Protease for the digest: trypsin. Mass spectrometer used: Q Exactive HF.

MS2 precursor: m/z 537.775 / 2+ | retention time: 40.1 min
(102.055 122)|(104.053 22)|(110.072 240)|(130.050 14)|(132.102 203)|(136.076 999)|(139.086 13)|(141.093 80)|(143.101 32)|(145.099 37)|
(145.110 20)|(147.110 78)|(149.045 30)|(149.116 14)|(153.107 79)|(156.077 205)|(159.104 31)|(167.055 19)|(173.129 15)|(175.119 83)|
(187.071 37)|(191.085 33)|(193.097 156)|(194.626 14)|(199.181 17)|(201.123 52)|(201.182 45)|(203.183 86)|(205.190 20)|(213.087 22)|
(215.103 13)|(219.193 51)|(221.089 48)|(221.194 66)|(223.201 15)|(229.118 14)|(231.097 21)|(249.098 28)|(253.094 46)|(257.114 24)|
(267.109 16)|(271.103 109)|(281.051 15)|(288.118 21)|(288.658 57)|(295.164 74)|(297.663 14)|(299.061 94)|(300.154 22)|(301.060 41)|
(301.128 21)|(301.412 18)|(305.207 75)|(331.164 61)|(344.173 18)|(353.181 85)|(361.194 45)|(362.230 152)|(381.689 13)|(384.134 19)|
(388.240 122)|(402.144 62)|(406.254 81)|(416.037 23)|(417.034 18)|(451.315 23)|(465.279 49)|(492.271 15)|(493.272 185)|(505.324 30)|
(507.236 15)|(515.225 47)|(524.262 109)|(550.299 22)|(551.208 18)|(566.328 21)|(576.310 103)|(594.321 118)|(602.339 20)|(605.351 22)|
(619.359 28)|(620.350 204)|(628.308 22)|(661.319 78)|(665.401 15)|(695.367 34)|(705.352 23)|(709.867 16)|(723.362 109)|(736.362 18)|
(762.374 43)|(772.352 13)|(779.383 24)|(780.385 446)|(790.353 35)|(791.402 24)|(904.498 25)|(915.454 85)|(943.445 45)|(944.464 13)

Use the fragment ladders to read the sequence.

Neutral precursor mass: 1073.535 Da, from m/z 537.775 at charge 2+.

The b-ion series, read from the N-terminus, with a start of 1.007 (one proton):
b1 362.230: +361.223 = G with the terminal +304.21
b2 493.272: +131.042 = M
b3 594.321: +101.049 = T
b4 723.362: +129.041 = E
b5 780.385: +57.023 = G
b6 943.445: +163.060 = Y
Last b -> MH+ - H2O (whole peptide): 113.09 = L/I

The matched peptide reads (itraq8)-GMTEGYL and has a calculated mass of 1073.537 Da. The ladders do not distinguish L from I.

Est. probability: 98%
Ions assigned:
m/z 132.102: y1
m/z 295.164: y2
m/z 362.230: b1
m/z 493.272: b2
m/z 594.321: b3
m/z 723.362: b4
m/z 780.385: b5
m/z 943.445: b6
m/z 576.310: b3-H2O
m/z 705.352: b4-H2O
m/z 762.374: b5-H2O
m/z 465.279: a2
m/z 566.328: a3
m/z 695.367: a4
m/z 915.454: a6
m/z 288.118: TEG internal
m/z 102.055: immonium E
m/z 104.053: immonium M
m/z 136.076: immonium Y